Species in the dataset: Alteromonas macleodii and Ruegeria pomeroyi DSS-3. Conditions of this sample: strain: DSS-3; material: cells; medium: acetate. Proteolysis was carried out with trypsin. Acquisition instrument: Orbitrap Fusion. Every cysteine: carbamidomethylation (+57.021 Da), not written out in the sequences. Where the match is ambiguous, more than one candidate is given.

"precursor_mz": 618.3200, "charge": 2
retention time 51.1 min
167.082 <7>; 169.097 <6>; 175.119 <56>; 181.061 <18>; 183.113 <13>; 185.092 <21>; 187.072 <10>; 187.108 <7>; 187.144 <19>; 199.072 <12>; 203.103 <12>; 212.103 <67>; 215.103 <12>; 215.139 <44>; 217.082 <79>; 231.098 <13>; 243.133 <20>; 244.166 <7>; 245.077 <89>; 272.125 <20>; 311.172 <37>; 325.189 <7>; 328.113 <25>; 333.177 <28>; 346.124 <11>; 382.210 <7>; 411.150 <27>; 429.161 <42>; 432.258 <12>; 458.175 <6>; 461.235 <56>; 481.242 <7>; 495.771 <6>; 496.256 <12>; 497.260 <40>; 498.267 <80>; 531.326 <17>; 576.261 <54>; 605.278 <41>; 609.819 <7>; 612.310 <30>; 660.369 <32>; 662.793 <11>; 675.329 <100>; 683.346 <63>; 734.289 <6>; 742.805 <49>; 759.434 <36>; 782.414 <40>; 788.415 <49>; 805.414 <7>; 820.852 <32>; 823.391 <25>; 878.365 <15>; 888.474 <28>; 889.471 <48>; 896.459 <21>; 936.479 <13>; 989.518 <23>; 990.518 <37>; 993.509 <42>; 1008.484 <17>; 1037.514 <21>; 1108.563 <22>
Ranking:
1. LEPNVANPPER, near certain
Modified residues: none | Precursor mass error: -4.2 ppm | Cleavages seen: 7 of 10 | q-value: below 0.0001 | Protein: Fructosyl-amino acid oxidase, putative (SPO1303, Q5LTV9) | Protein positions: 120-130 | Neutral mass: 1234.625 Da
Fragment assignments:
175.119: y1
215.139: a2
243.133: b2
311.172: int(PNV)
382.210: int(PNVA)
481.242: y4-NH3
497.260: y9++
498.267: y4
612.310: y5
683.346: y6
782.414: y7
896.459: y8
993.509: y9
Likely also present: DETTIVDGAGEK/2 at m/z 617.79, with b2 245.077, y3 333.177, b3 346.124, y5 461.235, y6 576.261, y7 675.329, y8 788.415